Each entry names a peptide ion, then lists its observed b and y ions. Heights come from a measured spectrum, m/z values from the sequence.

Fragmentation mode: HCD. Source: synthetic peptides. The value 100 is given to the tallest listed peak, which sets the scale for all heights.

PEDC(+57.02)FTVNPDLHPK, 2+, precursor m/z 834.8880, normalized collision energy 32
147.113 17 y1
227.103 72 b2
244.166 100 y2
342.130 72 b3
381.224 34 y3
494.309 45 y4
502.160 41 b4
609.336 5 y5
649.229 22 b5
706.388 83 y6
750.276 21 b6
786.362 3 y13²⁺
820.431 69 y7
849.345 17 b7
919.500 43 y8
963.388 17 b8
1020.547 66 y9
1167.616 31 y10
1288.551 5 b11
1327.646 17 y11
1425.610 17 b12
1442.673 22 y12
1571.716 3 y13

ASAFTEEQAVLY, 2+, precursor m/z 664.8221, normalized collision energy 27
159.076 4 b2
182.081 93 y1
230.114 3 b3
295.165 100 y2
377.182 4 b4
465.271 3 y4
478.230 4 b5
593.329 4 y5
607.272 7 b6
736.315 7 b7
864.373 30 b8
935.411 75 b9
1034.479 43 b10
1147.563 6 b11

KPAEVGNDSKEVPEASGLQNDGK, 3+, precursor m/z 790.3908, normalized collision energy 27
204.134 12 y2
558.270 65 y11²⁺
578.286 35 b11²⁺
607.804 6 y12²⁺
627.820 100 b12²⁺
676.346 6 b13²⁺
731.368 6 y7
740.868 6 b14²⁺
776.386 12 b15²⁺
779.889 12 y15²⁺
811.394 18 b8
818.400 12 y8
889.437 12 y9
898.427 12 b9
972.469 6 y19²⁺
1026.521 6 b10
1072.509 6 y21²⁺
1083.519 6 b21²⁺
1115.533 100 y11
1121.035 18 y22²⁺
1254.632 24 b12

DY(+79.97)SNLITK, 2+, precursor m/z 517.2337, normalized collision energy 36
147.113 42 y1
248.160 100 y2
359.064 47 b2
361.245 37 y3
446.096 11 b3
474.329 13 y4
560.139 15 b4
588.372 13 y5
673.223 25 b5
675.404 42 y6
918.433 3 y7

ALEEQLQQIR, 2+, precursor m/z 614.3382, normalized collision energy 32
175.119 32 y1
185.128 61 b2
288.203 18 y2
314.171 17 b3
416.262 46 y3
544.320 74 y4
657.404 79 y5
785.463 73 y6
914.505 84 y7
1043.548 100 y8

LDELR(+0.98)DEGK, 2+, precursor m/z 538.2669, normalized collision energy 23
147.113 4 y1
204.134 24 y2
229.118 100 b2
333.177 16 y3
358.161 59 b3
359.690 2 y6²⁺
424.211 10 y7²⁺
448.204 52 y4
471.245 22 b4
481.725 6 y8²⁺
605.289 46 y5
628.330 4 b5
718.373 39 y6
743.357 4 b6
847.416 71 y7
872.400 3 b7
929.421 2 b8
962.443 52 y8

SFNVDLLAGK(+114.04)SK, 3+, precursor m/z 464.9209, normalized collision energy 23
147.113 2 y1
234.145 6 y2
235.108 14 b2
267.156 2 y4²⁺
302.674 26 y5²⁺
349.151 4 b3
359.216 10 y6²⁺
415.758 2 y7²⁺
448.219 4 b4
473.272 2 y8²⁺
476.283 7 y3
522.806 4 y9²⁺
533.304 67 y4
563.246 15 b5
579.828 28 y10²⁺
604.341 100 y5
653.362 3 y11²⁺
676.330 47 b6
717.425 15 y6
789.414 13 b7
830.509 3 y7
945.536 11 y8

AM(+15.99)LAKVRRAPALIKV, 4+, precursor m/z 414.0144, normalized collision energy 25
118.086 11 y1
219.080 10 b2
246.181 4 y2
332.164 1 b3
417.619 2 y11³⁺
432.264 4 b12³⁺
441.298 18 y12³⁺
469.959 4 b13³⁺
478.993 100 y13³⁺
512.657 6 b14³⁺
528.004 30 y14³⁺
647.892 9 b12²⁺
704.435 12 b13²⁺

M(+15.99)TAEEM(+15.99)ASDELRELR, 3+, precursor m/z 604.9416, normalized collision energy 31
175.119 16 y1
249.090 42 b2
288.203 29 y2
320.127 4 b3
343.719 8 y5²⁺
408.240 23 y6²⁺
509.270 18 y8²⁺
544.788 45 y9²⁺
618.306 33 y10²⁺
682.827 58 y11²⁺
747.349 60 y12²⁺
782.867 100 y13²⁺
833.391 35 y14²⁺

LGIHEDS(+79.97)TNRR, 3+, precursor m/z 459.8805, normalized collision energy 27
171.113 24 b2
175.119 28 y1
223.135 4 y3²⁺
273.659 33 y4²⁺
284.197 8 b3
333.166 100 b6²⁺
357.158 10 y5²⁺
479.193 5 y7²⁺
547.722 56 y8²⁺
604.264 16 y9²⁺
632.775 60 y10²⁺
665.325 11 b6

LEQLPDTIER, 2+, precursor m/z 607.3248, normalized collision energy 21
175.119 2 y1
243.134 23 b2
304.162 2 y2
365.690 8 y6²⁺
371.193 57 b3
417.246 1 y3
484.277 38 b4
486.261 32 y8²⁺
518.293 2 y4
550.783 5 y9²⁺
633.320 3 y5
730.373 100 y6
843.457 18 y7
971.516 18 y8